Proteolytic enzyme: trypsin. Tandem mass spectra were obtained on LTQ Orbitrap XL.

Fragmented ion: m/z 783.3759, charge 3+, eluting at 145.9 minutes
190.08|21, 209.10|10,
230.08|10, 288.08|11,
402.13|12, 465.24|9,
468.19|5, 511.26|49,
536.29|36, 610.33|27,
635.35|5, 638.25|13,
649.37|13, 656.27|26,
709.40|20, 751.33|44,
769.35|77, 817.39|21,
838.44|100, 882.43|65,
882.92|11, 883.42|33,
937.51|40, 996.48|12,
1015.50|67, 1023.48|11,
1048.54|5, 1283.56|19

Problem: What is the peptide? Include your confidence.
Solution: {"SQHDSTLLNDGDQVEVVHAIGGG": "99%"}

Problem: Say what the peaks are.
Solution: 190.08 y3; 209.10 internal HA; 230.08 internal ND; 288.08 internal DGD; 402.13 internal NDGD; 465.24 internal EVVH; 468.19 b4; 511.26 y6; 610.33 y7; 638.25 b6-H2O; 656.27 b6; 709.40 y8; 751.33 b7-H2O; 769.35 b7; 838.44 y9; 882.43 b8; 937.51 y10; 996.48 b9; 1023.48 b19^2; 1048.54 y11-NH3; 1283.56 b12

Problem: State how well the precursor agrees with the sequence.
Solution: The calculated value is m/z 783.3753, and the resulting error is +0.8 ppm.

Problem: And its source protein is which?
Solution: Sulfur carrier protein ThiS (PP_5105, Q88CS5), residues 70 to 92.

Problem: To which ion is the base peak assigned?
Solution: The peak at m/z 838.44 is the ion y9, which here means the last 9 residues (EVVHAIGGG), charge 1+.

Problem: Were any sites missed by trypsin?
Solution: Missed cleavages: none.